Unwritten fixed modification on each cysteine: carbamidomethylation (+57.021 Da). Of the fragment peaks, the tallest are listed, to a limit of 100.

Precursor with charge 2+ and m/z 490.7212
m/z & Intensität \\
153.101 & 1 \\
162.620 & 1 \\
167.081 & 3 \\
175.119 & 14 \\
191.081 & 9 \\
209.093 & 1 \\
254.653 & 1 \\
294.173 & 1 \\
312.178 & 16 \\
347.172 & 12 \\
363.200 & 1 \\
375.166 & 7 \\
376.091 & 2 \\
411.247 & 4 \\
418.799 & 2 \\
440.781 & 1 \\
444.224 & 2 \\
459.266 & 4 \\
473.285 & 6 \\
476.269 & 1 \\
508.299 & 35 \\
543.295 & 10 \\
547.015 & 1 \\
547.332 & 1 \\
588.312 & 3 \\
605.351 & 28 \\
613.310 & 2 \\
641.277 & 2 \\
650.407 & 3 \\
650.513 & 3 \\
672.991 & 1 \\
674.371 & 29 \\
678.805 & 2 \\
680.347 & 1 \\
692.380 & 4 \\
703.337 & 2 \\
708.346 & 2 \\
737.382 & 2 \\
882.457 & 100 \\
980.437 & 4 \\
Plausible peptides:
- (-17.03)-QPS(+79.97)PPVHR (confidence 99%)
Formula: C40H62N13O14P; Matched intensity: 47%; Cleavages seen: 6 of 7; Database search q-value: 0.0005
Fragment assignments:
| m/z | ion |
|---|---|
| 175.119 | y(1) |
| 191.081 | b(2)-H2O |
| 209.093 | b(2) |
| 254.653 | y(4)++ |
| 312.178 | y(2) |
| 375.166 | b(4)-H3PO4 |
| 376.091 | b(3) |
| 411.247 | y(3) |
| 508.299 | y(4) |
| 605.351 | y(5) |
| 674.371 | y(6)-H3PO4 |
| 708.346 | b(7)-H3PO4 |
| 980.437 | p |

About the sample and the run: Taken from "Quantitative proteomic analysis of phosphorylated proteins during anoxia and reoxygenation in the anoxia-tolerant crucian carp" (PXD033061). Sample species: Carassius carassius. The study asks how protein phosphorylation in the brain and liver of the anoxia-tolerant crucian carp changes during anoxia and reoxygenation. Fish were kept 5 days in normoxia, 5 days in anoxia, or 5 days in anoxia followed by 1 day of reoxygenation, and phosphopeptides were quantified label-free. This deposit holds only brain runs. Conditions of this sample: material: brain; extract: phosphopeptides (TiO2 enrichment). Protease: trypsin. Data acquired on Q Exactive.